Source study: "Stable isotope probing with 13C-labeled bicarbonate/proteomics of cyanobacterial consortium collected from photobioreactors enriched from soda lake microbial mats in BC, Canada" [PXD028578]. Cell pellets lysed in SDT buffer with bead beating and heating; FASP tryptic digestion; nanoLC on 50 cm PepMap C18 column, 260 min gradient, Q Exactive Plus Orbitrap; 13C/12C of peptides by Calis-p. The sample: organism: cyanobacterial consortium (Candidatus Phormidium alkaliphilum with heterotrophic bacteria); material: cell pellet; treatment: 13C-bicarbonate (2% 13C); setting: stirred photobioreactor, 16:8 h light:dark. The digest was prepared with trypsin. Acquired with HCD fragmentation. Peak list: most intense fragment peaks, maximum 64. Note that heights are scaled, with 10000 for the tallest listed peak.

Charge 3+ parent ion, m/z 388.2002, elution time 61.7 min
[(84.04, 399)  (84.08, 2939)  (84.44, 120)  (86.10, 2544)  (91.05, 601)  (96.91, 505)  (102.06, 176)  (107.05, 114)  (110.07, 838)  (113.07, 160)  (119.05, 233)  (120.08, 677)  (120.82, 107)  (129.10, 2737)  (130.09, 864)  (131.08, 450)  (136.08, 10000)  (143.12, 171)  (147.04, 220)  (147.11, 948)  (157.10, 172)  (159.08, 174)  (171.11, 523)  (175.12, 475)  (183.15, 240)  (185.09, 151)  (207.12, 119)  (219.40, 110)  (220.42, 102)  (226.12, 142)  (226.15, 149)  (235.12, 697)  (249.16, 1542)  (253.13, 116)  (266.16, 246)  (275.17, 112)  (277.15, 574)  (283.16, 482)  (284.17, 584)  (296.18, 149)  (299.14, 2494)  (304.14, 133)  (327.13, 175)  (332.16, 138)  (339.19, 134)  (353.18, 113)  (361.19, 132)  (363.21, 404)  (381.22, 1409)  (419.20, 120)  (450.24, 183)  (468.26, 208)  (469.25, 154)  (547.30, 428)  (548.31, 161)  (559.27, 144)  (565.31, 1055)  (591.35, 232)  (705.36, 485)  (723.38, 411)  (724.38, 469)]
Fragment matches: 147.11 y1+ +K, 284.17 y2+ +H, 381.22 y3+ +P, 468.26 y4+ +S, 565.31 y5+ +P, 283.16 y5++, 723.38 y7+ +GT, 327.13 b2+ +YY, 129.10 y1-H2O+, 130.09 y1-NH3+, 266.16 y2-H2O+, 363.21 y3-H2O+, 450.24 y4-H2O+, 226.12 y4-NH3++, 547.30 y5-H2O+, 705.36 y7-H2O+, 353.18 y7-H2O++, 299.14 a2+, 131.08 internal GT-CO, 143.12 internal LG-CO, 157.10 internal PS-CO, 159.08 internal GT, 171.11 internal LG, 185.09 internal PS, 207.12 internal PH-CO, 235.12 internal PH, 249.16 internal YL-CO, 277.15 internal YL, 419.20 internal PSPH, 84.08 immonium K-NH3, 86.10 immonium L/I, 110.07 immonium H, 136.08 immonium Y
Proposed sequence: YYLGTPSPHK
ID confidence: 0.99
Competing matches: none close
Elemental formula: C55H79N13O15 | Calculated mass: 1161.5819 Da | Matched intensity: 84% | Neutral mass: 1161.579 Da